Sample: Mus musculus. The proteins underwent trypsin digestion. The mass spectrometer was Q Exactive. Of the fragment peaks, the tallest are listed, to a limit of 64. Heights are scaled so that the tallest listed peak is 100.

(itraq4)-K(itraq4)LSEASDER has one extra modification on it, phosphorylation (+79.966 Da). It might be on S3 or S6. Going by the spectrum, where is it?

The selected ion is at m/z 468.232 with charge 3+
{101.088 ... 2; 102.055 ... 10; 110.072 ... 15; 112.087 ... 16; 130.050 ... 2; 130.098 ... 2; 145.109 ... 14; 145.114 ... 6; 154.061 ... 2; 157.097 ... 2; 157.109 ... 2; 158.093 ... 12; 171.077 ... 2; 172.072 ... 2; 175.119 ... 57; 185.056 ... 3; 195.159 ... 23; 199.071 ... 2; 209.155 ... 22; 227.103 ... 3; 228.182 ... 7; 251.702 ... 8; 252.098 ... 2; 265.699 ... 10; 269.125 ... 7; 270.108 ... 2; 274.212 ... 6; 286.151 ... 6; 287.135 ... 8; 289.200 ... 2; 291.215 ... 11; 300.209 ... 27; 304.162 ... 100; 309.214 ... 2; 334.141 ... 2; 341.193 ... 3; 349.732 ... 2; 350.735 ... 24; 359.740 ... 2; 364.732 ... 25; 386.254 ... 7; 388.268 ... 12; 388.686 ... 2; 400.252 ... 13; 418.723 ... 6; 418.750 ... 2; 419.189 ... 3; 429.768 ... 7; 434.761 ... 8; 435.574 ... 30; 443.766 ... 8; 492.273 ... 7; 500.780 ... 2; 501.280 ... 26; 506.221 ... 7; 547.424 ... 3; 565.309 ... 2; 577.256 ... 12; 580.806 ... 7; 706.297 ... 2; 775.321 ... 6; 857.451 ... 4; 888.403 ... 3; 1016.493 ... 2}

The modified site is S3, giving (itraq4)-K(itraq4)LS(ph)EASDER. Supporting ion data: y4 at 506.221, y5 at 577.256 and y6 at 706.297. Fit: S3, not S6.

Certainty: 0.99
Matched peaks:
mz,ion
102.055,immonium E
112.087,immonium R-17
145.109,tag ion
157.109,y1-18
158.093,y1-17
175.119,y1
209.155,b1(2+)
265.699,b2(2+)
286.151,y2-18
287.135,y2-17
300.209,b3-98(2+)
304.162,y2
364.732,b4-98(2+)
400.252,b5-98(2+)
419.189,y3
435.574,precursor-98(3+)
443.766,b6-98(2+)
501.280,b7-98(2+)
506.221,y4
577.256,y5
706.297,y6
775.321,y7-98
888.403,y8-98